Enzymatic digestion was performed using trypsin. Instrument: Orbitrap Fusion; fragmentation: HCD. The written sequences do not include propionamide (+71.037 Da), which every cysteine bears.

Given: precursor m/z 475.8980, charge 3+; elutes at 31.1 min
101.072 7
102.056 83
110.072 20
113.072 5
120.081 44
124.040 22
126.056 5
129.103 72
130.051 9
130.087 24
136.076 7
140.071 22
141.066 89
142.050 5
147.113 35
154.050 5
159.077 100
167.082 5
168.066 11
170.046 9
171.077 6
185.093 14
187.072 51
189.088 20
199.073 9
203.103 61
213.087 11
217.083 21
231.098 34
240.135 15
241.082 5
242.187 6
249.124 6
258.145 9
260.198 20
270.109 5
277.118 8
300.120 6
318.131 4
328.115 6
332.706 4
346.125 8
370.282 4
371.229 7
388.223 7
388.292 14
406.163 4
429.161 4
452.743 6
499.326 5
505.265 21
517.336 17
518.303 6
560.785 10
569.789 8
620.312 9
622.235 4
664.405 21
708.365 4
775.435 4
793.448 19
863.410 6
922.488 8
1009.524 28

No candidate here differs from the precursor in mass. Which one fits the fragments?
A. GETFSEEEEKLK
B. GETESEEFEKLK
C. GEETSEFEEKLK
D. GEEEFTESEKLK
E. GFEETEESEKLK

(B)

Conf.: high, 99%
Assignments: E immonium = 102.056, F immonium = 120.081, y1-H2O = 129.103, y1-NH3 = 130.087, y1 = 147.113, a2 = 159.077, b2 = 187.072, int ES-CO = 189.088, int ES-H2O = 199.073, int ET-CO = 203.103, int ET-H2O = 213.087, int ES = 217.083, int ET = 231.098, int EK-H2O = 240.135, y2-H2O = 242.187, int EF-CO = 249.124, int EK = 258.145, y2 = 260.198, b3-H2O = 270.109, int EF = 277.118, int TES-H2O = 300.120, int TES = 318.131, int ESE-H2O = 328.115, y5 2+ = 332.706, int ESE = 346.125, y3-H2O = 370.282, int EKL = 371.229, y6-H2O 2+ = 388.223, y3 = 388.292, int EEF = 406.163, y7-H2O 2+ = 452.743, y4-H2O = 499.326, y8 2+ = 505.265, y4 = 517.336, y9-H2O 2+ = 560.785, y9 2+ = 569.789, y10 2+ = 620.312, y5 = 664.405, y6-H2O = 775.435, y6 = 793.448, y7 = 922.488, y8 = 1009.524